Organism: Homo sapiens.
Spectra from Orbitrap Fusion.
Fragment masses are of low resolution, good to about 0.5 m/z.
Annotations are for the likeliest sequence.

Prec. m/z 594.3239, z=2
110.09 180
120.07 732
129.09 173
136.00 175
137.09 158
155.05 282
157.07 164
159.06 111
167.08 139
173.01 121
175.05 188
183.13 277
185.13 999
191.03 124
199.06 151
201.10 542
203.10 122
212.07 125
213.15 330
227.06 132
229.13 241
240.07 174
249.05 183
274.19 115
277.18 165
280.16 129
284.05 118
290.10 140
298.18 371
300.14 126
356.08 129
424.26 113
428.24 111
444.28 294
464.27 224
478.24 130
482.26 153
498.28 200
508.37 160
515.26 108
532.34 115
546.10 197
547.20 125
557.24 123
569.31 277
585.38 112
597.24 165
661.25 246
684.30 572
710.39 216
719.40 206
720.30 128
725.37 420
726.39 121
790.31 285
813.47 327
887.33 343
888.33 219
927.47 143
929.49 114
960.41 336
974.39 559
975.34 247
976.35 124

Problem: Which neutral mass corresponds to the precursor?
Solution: Evaluating 2 × (m/z − 1.00728) gives 1186.633 Da.

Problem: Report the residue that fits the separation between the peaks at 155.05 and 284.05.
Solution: The spacing of 129.00 matches glutamate (E), whose residue mass is 129.04.

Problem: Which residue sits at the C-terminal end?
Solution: R (arginine).

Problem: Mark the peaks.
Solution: 185.13 = y1 +R[Label:13C(6)15N(4)] | 298.18 = y2 +L | 482.26 = y4 +AL | 597.24 = y5 +D | 710.39 = y6 +L | 424.26 = y7++ +H | 155.05 = b2 +PG | 284.05 = b3 +E | 478.24 = b5 +GH | 167.08 = y1-H2O | 280.16 = y2-H2O | 464.27 = y4-H2O | 585.38 = parent-H2O++ | 110.09 = Imm-H

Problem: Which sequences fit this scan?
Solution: PGEGHLDALLR[Label:13C(6)15N(4)] (99%)

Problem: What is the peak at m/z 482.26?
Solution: Identity of m/z 482.26: y4 - the last 4 residues (ALLR), charge 1+.